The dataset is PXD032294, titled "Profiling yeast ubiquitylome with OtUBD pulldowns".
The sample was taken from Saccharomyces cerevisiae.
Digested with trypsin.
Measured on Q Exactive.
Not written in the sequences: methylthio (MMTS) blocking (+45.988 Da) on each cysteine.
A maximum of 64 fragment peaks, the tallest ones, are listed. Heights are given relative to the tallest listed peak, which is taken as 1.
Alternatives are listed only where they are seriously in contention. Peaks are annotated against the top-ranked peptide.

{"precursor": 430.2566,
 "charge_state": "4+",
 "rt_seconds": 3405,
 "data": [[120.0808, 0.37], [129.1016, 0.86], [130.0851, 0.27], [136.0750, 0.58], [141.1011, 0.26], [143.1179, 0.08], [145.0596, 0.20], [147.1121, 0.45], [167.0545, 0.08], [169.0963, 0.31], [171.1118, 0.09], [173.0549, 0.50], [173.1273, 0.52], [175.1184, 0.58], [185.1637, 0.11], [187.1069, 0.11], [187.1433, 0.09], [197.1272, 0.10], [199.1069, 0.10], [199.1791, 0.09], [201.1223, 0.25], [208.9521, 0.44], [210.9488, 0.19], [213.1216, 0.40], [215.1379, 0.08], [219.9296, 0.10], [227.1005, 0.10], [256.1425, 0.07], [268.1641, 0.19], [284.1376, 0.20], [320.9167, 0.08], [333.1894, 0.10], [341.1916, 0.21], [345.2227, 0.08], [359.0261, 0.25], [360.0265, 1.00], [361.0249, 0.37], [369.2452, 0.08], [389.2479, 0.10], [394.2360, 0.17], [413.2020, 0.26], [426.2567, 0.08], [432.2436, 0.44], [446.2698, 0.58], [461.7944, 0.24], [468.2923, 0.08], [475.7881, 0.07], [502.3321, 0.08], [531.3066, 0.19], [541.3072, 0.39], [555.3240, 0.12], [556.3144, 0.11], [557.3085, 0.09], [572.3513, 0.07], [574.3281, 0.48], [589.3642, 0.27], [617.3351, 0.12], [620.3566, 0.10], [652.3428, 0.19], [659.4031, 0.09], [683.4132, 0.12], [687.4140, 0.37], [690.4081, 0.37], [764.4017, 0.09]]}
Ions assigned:
m/z 147.1121: y1 +K
m/z 341.1916: y3 +GH
m/z 541.3072: y5 +SL
m/z 468.2923: b4
m/z 555.3240: b5 +S
m/z 683.4132: b6 +K
m/z 426.2567: b8(2+) +PA
m/z 475.7881: b9(2+) +V
m/z 589.3642: b11(2+) +VQ
m/z 129.1016: y1-H2O
m/z 130.0851: y1-NH3
m/z 652.3428: y6-NH3
Ranked matches:
1. RPTLSKPAVVQSLGHK (90%)
Error: -1.5 ppm; Share of listed intensity explained: 20%; Source protein: Protein DSE3 (DSE3, Q08729); Taxon: Saccharomyces cerevisiae; Measured neutral mass: 1716.997 Da; Residues whose order the peaks leave open: R1-L4, P7-A8, V10-Q11, S12-L13, G14-H15